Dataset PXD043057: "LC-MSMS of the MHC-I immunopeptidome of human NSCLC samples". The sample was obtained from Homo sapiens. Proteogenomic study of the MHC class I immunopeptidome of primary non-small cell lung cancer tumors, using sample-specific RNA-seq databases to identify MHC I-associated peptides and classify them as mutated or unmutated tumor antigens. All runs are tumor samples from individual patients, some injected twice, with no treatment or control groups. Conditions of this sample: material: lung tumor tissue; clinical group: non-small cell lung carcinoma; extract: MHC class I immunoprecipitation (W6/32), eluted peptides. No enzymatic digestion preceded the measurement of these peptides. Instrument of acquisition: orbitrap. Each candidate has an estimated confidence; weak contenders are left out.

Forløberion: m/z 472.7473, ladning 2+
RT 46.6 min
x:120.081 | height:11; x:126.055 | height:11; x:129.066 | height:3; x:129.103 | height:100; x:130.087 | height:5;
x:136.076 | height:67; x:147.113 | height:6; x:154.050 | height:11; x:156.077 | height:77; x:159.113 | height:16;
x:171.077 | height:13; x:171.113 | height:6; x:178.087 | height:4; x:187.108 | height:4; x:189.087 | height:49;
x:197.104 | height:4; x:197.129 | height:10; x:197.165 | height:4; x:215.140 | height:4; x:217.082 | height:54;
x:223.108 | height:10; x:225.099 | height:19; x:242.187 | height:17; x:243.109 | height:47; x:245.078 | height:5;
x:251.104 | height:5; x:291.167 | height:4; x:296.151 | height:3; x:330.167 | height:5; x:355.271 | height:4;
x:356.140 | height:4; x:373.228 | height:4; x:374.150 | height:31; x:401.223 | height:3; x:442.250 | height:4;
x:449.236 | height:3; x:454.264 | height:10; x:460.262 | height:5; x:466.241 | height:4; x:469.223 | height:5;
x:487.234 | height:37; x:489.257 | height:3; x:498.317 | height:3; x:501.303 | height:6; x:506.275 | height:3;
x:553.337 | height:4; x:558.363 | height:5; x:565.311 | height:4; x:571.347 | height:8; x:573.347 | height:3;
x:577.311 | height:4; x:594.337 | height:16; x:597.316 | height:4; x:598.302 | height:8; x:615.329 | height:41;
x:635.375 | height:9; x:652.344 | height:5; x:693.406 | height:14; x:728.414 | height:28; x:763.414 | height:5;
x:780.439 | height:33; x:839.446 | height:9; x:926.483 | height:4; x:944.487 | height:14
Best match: SELKIMSH, probability 99%
Mods: none
Formula: C40H69N11O13S
Error: +0.4 ppm
Explained intensity: 51%
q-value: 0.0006
Observed mass: 943.480 Da
Stretches of unproven order: S1-E2
Annotated peaks: 156.077 is y1+, 189.087 is a2+, 217.082 is b2+, 225.099 is y2-H2O+, 242.187 is int. LK, 243.109 is y2+, 330.167 is b3+, 355.271 is int. LKI, 356.140 is y3-H2O+, 373.228 is int. KIM, 374.150 is y3+, 460.262 is int. KIMS, 469.223 is y4-H2O+, 487.234 is y4+, 553.337 is b5-H2O+, 571.347 is b5+, 597.316 is y5-H2O+, 598.302 is y5-NH3+, 615.329 is y5+, 728.414 is y6+, 839.446 is y7-H2O+, 944.487 is prec+